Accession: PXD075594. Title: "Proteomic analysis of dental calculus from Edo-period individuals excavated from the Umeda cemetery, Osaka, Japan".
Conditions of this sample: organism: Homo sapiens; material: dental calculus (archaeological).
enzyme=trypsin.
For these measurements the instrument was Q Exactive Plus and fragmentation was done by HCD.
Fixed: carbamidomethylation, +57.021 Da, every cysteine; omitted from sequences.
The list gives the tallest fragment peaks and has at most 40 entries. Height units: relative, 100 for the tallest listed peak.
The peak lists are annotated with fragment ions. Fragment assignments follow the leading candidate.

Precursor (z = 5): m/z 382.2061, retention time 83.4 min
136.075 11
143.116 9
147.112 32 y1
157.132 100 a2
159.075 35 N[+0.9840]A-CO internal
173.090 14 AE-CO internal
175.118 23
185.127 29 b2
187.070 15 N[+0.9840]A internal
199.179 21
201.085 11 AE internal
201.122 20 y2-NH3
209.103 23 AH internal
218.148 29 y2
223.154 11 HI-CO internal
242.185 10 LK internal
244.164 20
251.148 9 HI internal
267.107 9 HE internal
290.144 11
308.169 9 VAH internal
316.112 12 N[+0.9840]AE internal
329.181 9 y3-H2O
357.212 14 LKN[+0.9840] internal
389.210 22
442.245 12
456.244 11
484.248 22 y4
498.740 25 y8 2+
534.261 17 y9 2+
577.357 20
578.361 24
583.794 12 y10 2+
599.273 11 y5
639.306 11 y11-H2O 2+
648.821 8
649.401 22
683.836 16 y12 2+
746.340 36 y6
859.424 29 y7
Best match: ALLKN[+0.9840]AEVAHIFN[+0.9840]HEAK (high, 85%)
Formula: C86H135N23O26; Theoretical neutral mass: 1905.9949 Da; Error: -0.4 ppm; Share of listed intensity explained: 73%; Cleavages seen: 11 of 16; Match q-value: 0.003; Measured neutral mass: 1905.994 Da; Residues whose order the peaks leave open: A1-L2, L3-N5, A6-E7, H14-E15